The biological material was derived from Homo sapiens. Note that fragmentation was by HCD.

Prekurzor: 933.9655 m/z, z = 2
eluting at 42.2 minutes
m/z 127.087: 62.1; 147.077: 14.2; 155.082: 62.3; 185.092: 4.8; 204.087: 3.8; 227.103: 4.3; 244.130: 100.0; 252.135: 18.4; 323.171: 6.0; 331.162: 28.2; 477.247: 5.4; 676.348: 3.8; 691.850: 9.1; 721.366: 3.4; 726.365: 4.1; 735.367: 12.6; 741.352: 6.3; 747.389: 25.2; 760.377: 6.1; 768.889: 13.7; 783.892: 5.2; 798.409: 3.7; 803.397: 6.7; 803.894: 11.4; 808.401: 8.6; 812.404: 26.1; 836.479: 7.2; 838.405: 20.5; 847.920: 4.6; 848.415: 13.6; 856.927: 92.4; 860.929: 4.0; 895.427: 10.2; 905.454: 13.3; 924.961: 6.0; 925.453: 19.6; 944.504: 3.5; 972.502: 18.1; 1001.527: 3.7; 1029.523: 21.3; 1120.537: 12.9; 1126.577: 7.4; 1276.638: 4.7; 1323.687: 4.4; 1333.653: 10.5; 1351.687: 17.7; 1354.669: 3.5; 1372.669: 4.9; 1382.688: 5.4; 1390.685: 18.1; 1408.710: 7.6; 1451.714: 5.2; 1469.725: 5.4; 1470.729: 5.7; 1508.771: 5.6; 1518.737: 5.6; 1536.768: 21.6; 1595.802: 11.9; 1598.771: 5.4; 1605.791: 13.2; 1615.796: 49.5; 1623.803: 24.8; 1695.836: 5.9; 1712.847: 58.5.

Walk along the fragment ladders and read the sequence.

The uncharged mass of the precursor at m/z 933.9655 (2+) is 1865.916 Da.

y fragments, read from the C-terminus, starting with one water and one proton (19.018):
y1 147.077: +128.059 = Q
y2 244.130: +97.053 = P
y3 331.162: +87.032 = S
y ion 741.352: +410.190 = an open gap
y ion 838.405: +97.053 = P
y ion 895.427: +57.022 = G
y ion 1120.537: +225.110 = tentatively P + Q, order unknown
y ion 1276.638: +156.101 = R
y ion 1333.653: +57.015 = G
y ion 1390.685: +57.032 = G
y ion 1518.737: +128.052 = Q
y ion 1615.796: +97.059 = P
y ion 1712.847: +97.051 = P
Interval from the last y ion to the full peptide (MH+): 154.08 = tentatively G + P, order unknown

b ions read from the N-terminal end; the starting point is a proton (1.007):
b2 155.082: +154.075 = tentatively G + P, order unknown
b3 252.135: +97.053 = P
b5 477.247: +225.112 = tentatively P + Q, order unknown
b ion 747.389: +270.142 = tentatively N + R, order unknown
b ion 972.502: +225.113 = tentatively P + Q, order unknown
b ion 1029.523: +57.021 = G
b ion 1126.577: +97.054 = P
b ion 1351.687: +225.110 = tentatively P + Q, order unknown
b ion 1408.710: +57.023 = G
b ion 1536.768: +128.058 = Q
b ion 1623.803: +87.035 = S
From the last b ion up to MH+ less water: 225.11 = tentatively P + Q, order unknown

Reading, N- to C-terminus: <154.075>PPQGGR<225.113>GP<225.110>GQSPQ (unresolved stretches are given as masses).

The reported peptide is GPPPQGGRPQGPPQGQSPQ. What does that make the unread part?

- GP: calculated 154.074, observed 154.075
- PQ: calculated 225.111, observed 225.113
- PQ: calculated 225.111, observed 225.110
Total: 1865.913 Da calculated, 1865.916 Da from the precursor.

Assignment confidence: 0.99
Fragment assignments: 147.077 [y1+] | 244.130 [y2+] | 331.162 [y3+] | 741.352 [y7+] | 838.405 [y8+] | 895.427 [y9+] | 1120.537 [y11+] | 1276.638 [y12+] | 1333.653 [y13+] | 1390.685 [y14+] | 1518.737 [y15+] | 1615.796 [y16+] | 808.401 [y16++] | 1712.847 [y17+] | 856.927 [y17++] | 905.454 [y18++] | 155.082 [b2+] | 252.135 [b3+] | 477.247 [b5+] | 747.389 [b8+] | 972.502 [b10+] | 1029.523 [b11+] | 1126.577 [b12+] | 1351.687 [b14+] | 676.348 [b14++] | 1408.710 [b15+] | 1536.768 [b16+] | 768.889 [b16++] | 1623.803 [b17+] | 812.404 [b17++] | 860.929 [b18++] | 227.103 [y2-NH3+] | 1372.669 [y14-H2O+] | 1598.771 [y16-NH3+] | 1695.836 [y17-NH3+] | 847.920 [y17-H2O++] | 848.415 [y17-NH3++] | 760.377 [b16-NH3++] | 1605.791 [b17-H2O+] | 803.397 [b17-H2O++] | 803.894 [b17-NH3++] | 127.087 [a2+] | 944.504 [a10+] | 1001.527 [a11+] | 1323.687 [a14+] | 1508.771 [a16+] | 1595.802 [a17+] | 924.961 [parent-H2O++] | 925.453 [parent-NH3++] | 185.092 [internal SP] | 323.171 [internal PPQ]